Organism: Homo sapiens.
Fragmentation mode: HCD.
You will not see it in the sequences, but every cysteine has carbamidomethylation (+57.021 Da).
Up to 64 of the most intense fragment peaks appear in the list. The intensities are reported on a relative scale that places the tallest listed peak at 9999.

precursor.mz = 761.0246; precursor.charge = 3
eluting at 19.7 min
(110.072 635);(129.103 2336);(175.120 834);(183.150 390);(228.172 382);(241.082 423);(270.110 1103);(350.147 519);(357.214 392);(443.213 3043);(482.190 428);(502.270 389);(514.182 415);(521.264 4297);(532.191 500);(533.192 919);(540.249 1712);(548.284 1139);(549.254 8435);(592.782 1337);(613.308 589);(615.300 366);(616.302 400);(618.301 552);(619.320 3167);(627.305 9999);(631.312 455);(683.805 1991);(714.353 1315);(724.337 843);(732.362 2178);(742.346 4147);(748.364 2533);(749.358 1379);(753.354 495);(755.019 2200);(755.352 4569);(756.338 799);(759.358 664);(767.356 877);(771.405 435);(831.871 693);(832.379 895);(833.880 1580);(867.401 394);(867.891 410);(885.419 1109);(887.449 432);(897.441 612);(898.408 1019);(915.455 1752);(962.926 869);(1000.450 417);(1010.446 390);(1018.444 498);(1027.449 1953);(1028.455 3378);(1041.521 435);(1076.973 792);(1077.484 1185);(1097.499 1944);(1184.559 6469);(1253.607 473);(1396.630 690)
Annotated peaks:
- y1, 175.120
- y5, 548.284
- y6, 619.320
- y7, 748.364
- y8, 885.419
- y8(2+), 443.213
- y9, 1000.450
- y10, 1097.499
- y10(2+), 549.254
- y13(2+), 683.805
- b6, 771.405
- b8, 915.455
- b11, 1184.559
- b11(2+), 592.782
- b13, 1396.630
- b14(2+), 767.356
- b15(2+), 831.871
- b16(2+), 867.401
- y10-H2O(2+), 540.249
- b8-H2O, 897.441
- parent-H2O(3+), 755.019
- parent-NH3(3+), 755.352
- internal-KV, 228.172
- internal-PGD, 270.110
- internal-PDH, 350.147
- internal-KVE, 357.214
- internal-PGDPD, 482.190
- imm(H), 110.072
- b15(2+) isotope, 832.379
Putative peptide: RKVEEEGSPGDPDHEASTQGR
How sure: 0.90
PTMs: none; Monoisotopic mass: 2280.0367 Da; From protein: Opioid growth factor receptor (OGFR, Q9NZT2); Residues: 308-328; Neutral mass: 2280.052 Da